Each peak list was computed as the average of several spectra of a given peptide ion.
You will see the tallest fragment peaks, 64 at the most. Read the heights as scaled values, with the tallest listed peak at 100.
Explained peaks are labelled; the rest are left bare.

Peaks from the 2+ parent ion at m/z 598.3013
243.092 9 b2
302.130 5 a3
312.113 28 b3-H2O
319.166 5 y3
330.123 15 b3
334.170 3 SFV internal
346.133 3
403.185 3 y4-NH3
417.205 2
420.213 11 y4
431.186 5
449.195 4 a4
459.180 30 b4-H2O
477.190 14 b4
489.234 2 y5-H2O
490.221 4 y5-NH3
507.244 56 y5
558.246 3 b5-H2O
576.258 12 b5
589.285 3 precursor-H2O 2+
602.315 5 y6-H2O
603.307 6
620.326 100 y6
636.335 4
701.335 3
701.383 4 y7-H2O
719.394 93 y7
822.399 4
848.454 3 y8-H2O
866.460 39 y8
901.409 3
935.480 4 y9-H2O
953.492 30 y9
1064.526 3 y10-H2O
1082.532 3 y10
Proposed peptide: (+42.01)-AESFVLSTGSR
Estimated probability: 99%
Theoretical neutral mass: 1194.5881 Da
Intensity explained: 94%
Bonds covered: 8 of 10
Order not shown by the fragments: G9-R11

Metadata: Sampled organism(s): Zea mays. The fragments were produced by CID.